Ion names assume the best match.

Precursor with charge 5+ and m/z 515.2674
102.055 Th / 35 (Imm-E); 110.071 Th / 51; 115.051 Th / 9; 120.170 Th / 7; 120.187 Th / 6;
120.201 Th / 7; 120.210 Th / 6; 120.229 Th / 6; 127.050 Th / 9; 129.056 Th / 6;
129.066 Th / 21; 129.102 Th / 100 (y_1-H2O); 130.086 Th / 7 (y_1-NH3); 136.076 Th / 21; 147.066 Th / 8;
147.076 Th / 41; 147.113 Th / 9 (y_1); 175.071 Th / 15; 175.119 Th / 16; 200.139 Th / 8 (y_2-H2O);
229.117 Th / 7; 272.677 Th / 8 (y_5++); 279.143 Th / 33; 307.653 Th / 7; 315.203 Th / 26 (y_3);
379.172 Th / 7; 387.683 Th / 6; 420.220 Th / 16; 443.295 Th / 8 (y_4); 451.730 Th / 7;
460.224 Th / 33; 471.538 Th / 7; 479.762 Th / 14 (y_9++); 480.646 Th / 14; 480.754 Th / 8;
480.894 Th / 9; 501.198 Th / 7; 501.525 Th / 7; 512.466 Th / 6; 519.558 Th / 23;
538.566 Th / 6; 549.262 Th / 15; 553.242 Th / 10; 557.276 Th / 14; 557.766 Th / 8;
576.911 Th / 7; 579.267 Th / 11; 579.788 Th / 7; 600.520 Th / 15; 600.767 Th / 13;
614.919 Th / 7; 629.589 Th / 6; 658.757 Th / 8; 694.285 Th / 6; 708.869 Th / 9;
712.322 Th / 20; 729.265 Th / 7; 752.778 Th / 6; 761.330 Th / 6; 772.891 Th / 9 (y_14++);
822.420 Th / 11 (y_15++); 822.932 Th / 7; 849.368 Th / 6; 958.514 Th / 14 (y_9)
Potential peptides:
1) KSADKENGVVEEEAKPSTETKPAK: 90%
Formula: C108H182N30O42; Theoretical neutral mass: 2571.3028 Da; Error: -0.8 ppm; Share of listed intensity explained: 29%; Bonds covered: 7 of 23; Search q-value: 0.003; Organism: Drosophila melanogaster; Measured neutral mass: 2571.301 Da; Stretches of unproven order: K1-V9, E11-K15, P16-E19, P22-A23

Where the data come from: Biological source: Drosophila melanogaster. Digestion enzyme: trypsin. For these measurements the instrument was Q Exactive and fragmentation was done by HCD.